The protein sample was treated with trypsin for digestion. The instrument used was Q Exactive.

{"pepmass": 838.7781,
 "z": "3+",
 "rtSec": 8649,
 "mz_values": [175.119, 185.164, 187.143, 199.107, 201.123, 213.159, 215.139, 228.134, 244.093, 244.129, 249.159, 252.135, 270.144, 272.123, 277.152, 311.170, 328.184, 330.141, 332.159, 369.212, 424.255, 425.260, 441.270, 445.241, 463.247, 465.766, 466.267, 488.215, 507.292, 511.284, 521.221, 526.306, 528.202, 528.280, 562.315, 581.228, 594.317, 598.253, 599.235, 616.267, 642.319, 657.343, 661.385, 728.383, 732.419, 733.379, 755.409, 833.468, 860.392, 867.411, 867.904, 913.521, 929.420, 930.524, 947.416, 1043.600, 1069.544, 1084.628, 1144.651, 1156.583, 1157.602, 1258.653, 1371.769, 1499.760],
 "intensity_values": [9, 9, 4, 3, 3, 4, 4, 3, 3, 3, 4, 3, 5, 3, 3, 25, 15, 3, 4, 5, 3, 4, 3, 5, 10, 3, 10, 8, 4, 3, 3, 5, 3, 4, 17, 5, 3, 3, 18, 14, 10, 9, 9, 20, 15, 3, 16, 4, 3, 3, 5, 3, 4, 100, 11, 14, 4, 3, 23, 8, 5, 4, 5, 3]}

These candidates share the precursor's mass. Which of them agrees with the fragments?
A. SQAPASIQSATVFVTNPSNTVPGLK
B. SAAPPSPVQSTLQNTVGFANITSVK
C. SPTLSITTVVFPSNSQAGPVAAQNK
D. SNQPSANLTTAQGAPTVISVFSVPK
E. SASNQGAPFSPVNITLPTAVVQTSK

(E)
The b and y ion matches total 0 for A, 2 for B, 0 for C, 1 for D and 14 for E.

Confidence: 99%
Ion assignments:
187.143: internal IT-CO
199.107: internal PT
215.139: internal IT
228.134: internal NI
252.135: internal PTA-H2O
270.144: internal PTA
311.170: internal PVN
330.141: internal SNQ
332.159: internal PFS
369.212: internal PTAV
424.255: internal PVNI
445.241: y4-H2O
463.247: y4
465.766: y9²⁺
488.215: b5
528.202: b6-NH3
528.280: internal PFSPV
562.315: y5
598.253: b7-H2O
599.235: b7-NH3
616.267: b7
642.319: internal PFSPVN
661.385: y6
732.419: y7
833.468: y8
860.392: b9
929.420: b10-H2O
930.524: y9
947.416: b10
1043.600: y10
1144.651: y11
1371.769: y13